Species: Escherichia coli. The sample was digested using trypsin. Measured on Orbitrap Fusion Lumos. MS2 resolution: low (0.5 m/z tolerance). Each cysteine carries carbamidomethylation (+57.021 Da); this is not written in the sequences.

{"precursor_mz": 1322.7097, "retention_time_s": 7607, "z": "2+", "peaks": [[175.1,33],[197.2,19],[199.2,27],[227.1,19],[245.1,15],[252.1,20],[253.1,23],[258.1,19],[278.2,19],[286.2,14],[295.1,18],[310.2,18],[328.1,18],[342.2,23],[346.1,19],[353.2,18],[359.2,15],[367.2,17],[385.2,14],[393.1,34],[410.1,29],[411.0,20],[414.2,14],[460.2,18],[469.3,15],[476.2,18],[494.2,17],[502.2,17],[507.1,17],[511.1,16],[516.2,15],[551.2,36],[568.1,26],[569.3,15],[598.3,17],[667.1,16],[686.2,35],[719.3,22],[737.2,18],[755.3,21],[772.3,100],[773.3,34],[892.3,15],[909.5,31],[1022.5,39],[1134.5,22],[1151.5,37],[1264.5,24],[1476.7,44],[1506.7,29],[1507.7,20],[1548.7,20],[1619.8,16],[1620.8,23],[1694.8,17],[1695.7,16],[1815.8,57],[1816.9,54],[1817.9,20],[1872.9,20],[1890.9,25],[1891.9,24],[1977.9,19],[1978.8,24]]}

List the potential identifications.
1. LIDETGVTPVINQIELHPLMQQR: near certain, 99%

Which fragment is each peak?
772.3  y6
1815.8  y15
1816.9  y15+i
1476.7  b14-NH3
1022.5  y8
1151.5  y9
773.3  y6+i
175.1  y1
909.5  y7
1506.7  y12
199.2  a2
1264.5  y10
342.2  b3
1134.5  y9-NH3
755.3  y6-NH3
1507.7  y12+i
1872.9  b17
227.1  b2
1619.8  y13
892.3  y7-NH3
414.2  y3-NH3
286.2  y2-NH3

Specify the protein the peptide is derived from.
Methylglyoxal reductase DkgA (dkgA, Q8XBT6), residues 148 to 170.

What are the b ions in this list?
b2, b3 and b17.

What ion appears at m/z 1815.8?
The peak at m/z 1815.8 is y15: the last 15 residues (PVINQIELHPLMQQR), charge 1+.

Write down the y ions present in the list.
y1, y6, y7, y8, y9, y10, y12, y13 and y15.